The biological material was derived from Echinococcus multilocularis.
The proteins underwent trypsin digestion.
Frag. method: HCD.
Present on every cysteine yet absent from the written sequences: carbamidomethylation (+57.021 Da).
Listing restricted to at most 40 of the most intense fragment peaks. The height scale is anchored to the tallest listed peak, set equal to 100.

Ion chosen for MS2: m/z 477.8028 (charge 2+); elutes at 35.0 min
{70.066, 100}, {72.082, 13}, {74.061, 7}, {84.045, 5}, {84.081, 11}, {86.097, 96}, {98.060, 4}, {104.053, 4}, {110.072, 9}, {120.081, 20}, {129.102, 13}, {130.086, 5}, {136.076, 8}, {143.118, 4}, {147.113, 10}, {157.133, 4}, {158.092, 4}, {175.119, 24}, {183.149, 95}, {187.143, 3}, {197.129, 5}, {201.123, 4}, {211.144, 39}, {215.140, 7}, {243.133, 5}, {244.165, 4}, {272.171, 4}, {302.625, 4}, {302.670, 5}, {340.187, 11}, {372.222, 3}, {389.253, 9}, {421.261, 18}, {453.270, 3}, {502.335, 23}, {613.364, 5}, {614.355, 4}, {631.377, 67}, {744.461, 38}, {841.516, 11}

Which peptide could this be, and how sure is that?
LPIEITLR, probability 99%

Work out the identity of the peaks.
imm(P) = 70.066; imm(T) = 74.061; imm(E-H2O) = 84.045; imm(L/I) = 86.097; y_1-NH3 = 158.092; y_1 = 175.119; a_2 = 183.149; internal-IT-CO = 187.143; internal-IT-H2O = 197.129; b_2 = 211.144; internal-IT = 215.140; internal-IE = 243.133; internal-PIE = 340.187; y_3-NH3 = 372.222; y_3 = 389.253; y_7++ = 421.261; b_4 = 453.270; y_4 = 502.335; y_5-H2O = 613.364; y_5-NH3 = 614.355; y_5 = 631.377; y_6 = 744.461; y_7 = 841.516